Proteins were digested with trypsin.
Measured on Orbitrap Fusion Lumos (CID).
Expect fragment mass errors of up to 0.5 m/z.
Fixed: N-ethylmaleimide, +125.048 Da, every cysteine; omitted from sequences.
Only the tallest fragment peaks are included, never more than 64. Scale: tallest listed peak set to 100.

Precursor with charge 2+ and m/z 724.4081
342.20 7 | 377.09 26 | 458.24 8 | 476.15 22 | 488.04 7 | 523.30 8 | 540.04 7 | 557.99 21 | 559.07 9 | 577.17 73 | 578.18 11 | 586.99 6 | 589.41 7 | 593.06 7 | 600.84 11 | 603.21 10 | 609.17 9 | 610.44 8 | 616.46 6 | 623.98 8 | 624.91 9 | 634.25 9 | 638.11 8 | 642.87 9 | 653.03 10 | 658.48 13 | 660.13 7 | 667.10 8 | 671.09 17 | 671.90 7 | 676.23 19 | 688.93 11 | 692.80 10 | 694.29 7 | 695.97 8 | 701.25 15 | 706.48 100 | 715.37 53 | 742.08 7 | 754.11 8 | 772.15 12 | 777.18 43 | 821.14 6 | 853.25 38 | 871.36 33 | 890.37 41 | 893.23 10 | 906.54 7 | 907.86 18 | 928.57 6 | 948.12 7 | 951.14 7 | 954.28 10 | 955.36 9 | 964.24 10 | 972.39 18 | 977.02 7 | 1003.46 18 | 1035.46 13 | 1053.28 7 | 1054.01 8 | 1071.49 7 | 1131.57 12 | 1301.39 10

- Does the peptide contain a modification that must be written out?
  No, there is none to report.

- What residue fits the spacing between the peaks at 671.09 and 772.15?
  The residue mass of threonine (T) is 101.05, which matches the gap of 101.06.

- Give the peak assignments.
  377.09 y3
458.24 y4-H2O
476.15 y4
540.04 b6-H2O
557.99 b6
559.07 b6 iso1
577.17 y5
578.18 y5 iso1
600.84 y11-H2O²⁺
671.09 b7
671.90 b7 iso1
676.23 y6
695.97 y13²⁺
715.37 p-H2O²⁺
772.15 b8
777.18 y7
853.25 b9-H2O
871.36 b9
890.37 y8
954.28 b10-H2O
972.39 b10
1003.46 y9
1071.49 b11
1131.57 y10

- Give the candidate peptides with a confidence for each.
  GATSQLLTVTVTTR [confident]

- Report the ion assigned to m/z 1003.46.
  m/z: 1003.46 | Ion: y9 | Description: the last 9 residues (LLTVTVTTR), charge 1+

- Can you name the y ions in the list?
  y3, y4, y5, y6, y7, y8, y9, y10 and y13.

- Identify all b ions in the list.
  b6, b7, b8, b9, b10 and b11.